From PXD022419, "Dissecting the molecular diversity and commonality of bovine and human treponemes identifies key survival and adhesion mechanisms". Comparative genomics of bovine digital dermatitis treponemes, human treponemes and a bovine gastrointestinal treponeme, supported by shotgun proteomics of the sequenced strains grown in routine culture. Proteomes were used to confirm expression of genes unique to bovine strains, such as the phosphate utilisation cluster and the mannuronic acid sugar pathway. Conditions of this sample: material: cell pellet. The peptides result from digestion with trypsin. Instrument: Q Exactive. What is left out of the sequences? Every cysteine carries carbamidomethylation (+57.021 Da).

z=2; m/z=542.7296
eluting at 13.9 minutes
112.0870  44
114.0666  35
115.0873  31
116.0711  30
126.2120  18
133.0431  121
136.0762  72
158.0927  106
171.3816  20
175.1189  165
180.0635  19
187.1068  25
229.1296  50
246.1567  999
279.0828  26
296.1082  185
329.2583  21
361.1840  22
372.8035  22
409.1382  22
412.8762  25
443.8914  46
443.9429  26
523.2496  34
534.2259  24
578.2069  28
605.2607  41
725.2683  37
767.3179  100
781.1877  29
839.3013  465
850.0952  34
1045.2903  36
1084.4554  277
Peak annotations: y1 +R (175.1189); y2 +A (246.1567); y3 +D (361.1840); b6 (839.3013); y1-17 (158.0927); y2-17 (229.1296); b4-17 (578.2069); a1 (133.0431); a2 (296.1082); precursor (1084.4554); imm R-17 (112.0870); imm Y (136.0762)
Rank 1: CYRDEDAR
Est. probability: 99%
Mods: only the fixed ones
Chemical formula: C42H65N15O17S
Mass error: +4.0 ppm
Cleavages seen: 3 of 7
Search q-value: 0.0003
Precursor neutral mass: 1083.445 Da